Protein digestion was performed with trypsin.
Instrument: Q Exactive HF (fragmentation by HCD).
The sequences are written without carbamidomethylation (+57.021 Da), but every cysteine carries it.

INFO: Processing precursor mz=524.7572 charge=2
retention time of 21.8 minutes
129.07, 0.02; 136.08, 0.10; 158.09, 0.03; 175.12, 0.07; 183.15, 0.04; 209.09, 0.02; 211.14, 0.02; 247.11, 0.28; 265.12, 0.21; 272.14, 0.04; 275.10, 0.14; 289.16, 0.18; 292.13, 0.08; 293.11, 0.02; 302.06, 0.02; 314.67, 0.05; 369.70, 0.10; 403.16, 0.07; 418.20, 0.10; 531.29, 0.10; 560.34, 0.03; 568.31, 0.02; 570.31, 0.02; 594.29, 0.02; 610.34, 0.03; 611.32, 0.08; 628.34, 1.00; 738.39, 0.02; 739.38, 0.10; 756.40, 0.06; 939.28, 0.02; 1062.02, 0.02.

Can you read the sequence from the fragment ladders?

The precursor appears at m/z 524.7572 with charge 2+; its neutral mass is 1047.500 Da.

Take water plus a proton (19.018) as the start and read the y series from the C-terminus:
y1 175.12: +156.10 = R
y2 289.16: +114.04 = N
y3 418.20: +129.04 = E
y4 531.29: +113.09 = L/I
y5 628.34: +97.05 = P
y6 756.40: +128.06 = Q
From the last y ion to the whole peptide (MH+): 292.11 = a gap consistent with E + Y

Putting the steps together: <gap 292.11>QPLENR. This is not a full sequence. Any L could be I.

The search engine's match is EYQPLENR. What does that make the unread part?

292.11: EY, 292.106 by calculation
The whole peptide comes to 1047.499 Da, against 1047.500 measured.

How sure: 99%
Assignments: 628.34 [y5], 265.12 [a2], 289.16 [y2], 275.10 [b2-H2O], 136.08 [immonium Y], 531.29 [y4], 369.70 [y6-H2O++], 739.38 [y6-NH3], 418.20 [y3], 611.32 [y5-NH3], 292.13 [int YQ], 175.12 [y1], 403.16 [b3-H2O], 756.40 [y6], 314.67 [y5++], 272.14 [y2-NH3], 183.15 [int PL-CO], 610.34 [y5-H2O], 158.09 [y1-NH3], 738.39 [y6-H2O], 293.11 [b2], 211.14 [int PL]